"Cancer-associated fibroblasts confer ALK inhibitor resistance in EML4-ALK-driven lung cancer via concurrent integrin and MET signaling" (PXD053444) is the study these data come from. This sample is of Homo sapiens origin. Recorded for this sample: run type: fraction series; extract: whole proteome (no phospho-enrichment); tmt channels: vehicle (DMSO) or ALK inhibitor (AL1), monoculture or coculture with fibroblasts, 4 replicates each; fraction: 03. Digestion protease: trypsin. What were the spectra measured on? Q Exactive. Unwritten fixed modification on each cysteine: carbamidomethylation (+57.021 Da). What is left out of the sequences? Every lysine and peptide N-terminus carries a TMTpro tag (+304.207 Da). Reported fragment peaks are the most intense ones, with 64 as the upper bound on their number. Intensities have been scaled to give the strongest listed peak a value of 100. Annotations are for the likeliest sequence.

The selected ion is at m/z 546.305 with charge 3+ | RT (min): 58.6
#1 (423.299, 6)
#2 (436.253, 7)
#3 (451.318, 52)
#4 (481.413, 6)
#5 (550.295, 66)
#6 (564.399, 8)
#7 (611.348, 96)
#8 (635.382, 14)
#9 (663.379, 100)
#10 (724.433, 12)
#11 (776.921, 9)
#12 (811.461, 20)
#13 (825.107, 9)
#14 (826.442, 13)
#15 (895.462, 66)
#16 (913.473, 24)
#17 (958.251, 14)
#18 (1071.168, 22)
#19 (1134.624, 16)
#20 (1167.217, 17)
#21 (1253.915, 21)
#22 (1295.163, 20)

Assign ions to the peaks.
663.379 b3
611.348 y2
550.295 b2
895.462 b5-H2O
451.318 y1
913.473 b5
811.461 y4
635.382 a3
826.442 b4
724.433 y3
436.253 b1

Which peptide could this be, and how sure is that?
MNLYSLCK [99%]

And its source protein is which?
Serine/threonine-protein kinase Nek7 (NEK7, Q8TDX7), residues 241 to 248.

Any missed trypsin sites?
It has none.

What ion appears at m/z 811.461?
m/z 811.461 is y4: the last 4 residues (SLCK), charge 1+.

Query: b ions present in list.
b1, b2, b3, b4 and b5.